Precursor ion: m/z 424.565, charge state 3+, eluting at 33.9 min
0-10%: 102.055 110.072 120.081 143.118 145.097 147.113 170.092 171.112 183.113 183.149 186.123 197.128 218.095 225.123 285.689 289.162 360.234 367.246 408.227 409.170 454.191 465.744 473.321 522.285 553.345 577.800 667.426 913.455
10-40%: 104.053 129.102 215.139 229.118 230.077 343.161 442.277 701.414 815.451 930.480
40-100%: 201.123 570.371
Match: VELDNMPLRGK
ID confidence: high, 99%
Other possibilities: nothing close
PTMs: none
Molecular formula: C54H94N16O17S
Monoisotopic mass: 1270.6704 Da
Intensity explained: 75%
Protein match: Non-POU domain-containing octamer-binding protein (NONO, Q15233)
Taxon: Homo sapiens
Annotated peaks: immonium E (102.055), immonium M (104.053), y1-H2O (129.102), y1 (147.113), y2-H2O (186.123), a2 (201.123), b2 (229.118), internal DN (230.077), y5^2+ (285.689), internal LDN (343.161), y3 (360.234), internal PLR (367.246), y7^2+ (408.227), y8^2+ (465.744), y4 (473.321), y9^2+ (522.285), y5-NH3 (553.345), y5 (570.371), y10-H2O^2+ (577.800), y6 (701.414), y7 (815.451), y8-NH3 (913.455), y8 (930.480)

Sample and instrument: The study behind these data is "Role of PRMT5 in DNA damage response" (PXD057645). Biological source: Homo sapiens. The peptides result from digestion with trypsin. Fragmentation: HCD; instrument: Orbitrap Exploris 240.